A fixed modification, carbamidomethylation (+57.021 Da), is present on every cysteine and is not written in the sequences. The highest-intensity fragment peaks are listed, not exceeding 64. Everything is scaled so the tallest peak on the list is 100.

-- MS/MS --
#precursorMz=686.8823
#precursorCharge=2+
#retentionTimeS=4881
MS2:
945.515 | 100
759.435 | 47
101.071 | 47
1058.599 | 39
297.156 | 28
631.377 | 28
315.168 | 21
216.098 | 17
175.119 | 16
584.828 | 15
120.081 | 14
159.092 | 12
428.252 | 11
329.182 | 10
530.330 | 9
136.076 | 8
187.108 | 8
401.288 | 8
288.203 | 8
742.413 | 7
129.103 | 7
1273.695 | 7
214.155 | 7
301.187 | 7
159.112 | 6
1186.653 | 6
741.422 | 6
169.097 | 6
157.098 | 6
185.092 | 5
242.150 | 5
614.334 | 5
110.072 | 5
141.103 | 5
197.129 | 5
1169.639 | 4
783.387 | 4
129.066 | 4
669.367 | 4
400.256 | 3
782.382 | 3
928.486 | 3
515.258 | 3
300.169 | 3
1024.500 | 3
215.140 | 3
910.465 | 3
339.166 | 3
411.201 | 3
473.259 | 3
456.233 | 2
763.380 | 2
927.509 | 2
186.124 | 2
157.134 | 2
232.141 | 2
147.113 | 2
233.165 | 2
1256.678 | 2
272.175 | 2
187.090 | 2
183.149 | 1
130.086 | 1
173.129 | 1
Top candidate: VSQLWQTELLR
Probability: 99%
Competing matches: none in contention
Precursor mass error: -0.7 ppm
Intensity explained: 81%
Cleavages seen: 10 of 10
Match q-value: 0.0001
Stretches of unproven order: none
Explained peaks: [(101.07, "Q immonium"), (159.09, "W immonium"), (159.11, "a2"), (169.10, "b2-H2O"), (175.12, "y1"), (187.11, "b2"), (214.16, "internal-QL-CO"), (216.10, "internal-SQ"), (242.15, "internal-QL"), (272.18, "internal-LW-CO"), (288.20, "y2"), (297.16, "b3-H2O"), (300.17, "internal-LW"), (315.17, "b3"), (329.18, "internal-SQL"), (400.26, "a4"), (401.29, "y3"), (428.25, "b4"), (473.26, "y7++"), (515.26, "internal-SQLW"), (530.33, "y4"), (584.83, "y9-H2O++"), (614.33, "b5"), (631.38, "y5"), (741.42, "y6-H2O"), (742.41, "y6-NH3"), (759.44, "y6"), (927.51, "y7-H2O"), (928.49, "y7-NH3"), (945.52, "y7"), (1058.60, "y8"), (1169.64, "y9-NH3"), (1186.65, "y9"), (1273.70, "y10")]

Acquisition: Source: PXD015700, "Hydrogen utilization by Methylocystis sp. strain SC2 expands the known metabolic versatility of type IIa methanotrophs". The sample was prepared from Methylocystis hydrogenophila. Experimental condition: strain: SC2; material: cells. Enzyme used for proteolysis: trypsin. Source instrument: Q Exactive.